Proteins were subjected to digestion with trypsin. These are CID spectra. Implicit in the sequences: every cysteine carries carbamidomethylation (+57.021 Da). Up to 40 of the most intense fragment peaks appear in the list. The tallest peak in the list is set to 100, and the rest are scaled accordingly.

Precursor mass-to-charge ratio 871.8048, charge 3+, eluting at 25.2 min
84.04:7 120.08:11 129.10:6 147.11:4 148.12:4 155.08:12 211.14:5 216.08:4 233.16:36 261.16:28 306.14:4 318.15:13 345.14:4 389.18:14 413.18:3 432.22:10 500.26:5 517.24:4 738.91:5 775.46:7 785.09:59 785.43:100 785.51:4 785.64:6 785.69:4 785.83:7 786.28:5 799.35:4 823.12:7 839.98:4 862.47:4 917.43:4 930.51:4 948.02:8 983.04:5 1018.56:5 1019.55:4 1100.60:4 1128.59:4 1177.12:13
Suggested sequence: FLPGYAAGASELPLKVHETAVMALK
Certainty: 0.90
Also possible: none found
PTMs: none
Formula: C121H193N29O33S
Explained intensity: 74%
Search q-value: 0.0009
Observed mass: 2612.393 Da
Identified fragments: y_23³⁺ iso1 785.43, y_23³⁺ 785.09, a_2 233.16, b_2 261.16, PGYA internal 389.18, y_23²⁺ 1177.12, immonium F 120.08, y_14²⁺ 775.46, immonium E-H2O 84.04, y_1-H2O 129.10, y_9²⁺ 500.26, y_19²⁺ 983.04, y_20²⁺ 1018.56, PGYAAG internal 517.24, y_8 862.47, y_22²⁺ 1128.59, YAA internal 306.14, GASE internal 345.14, b_10-H2O 917.43, y_15²⁺ 839.98, y_1 147.11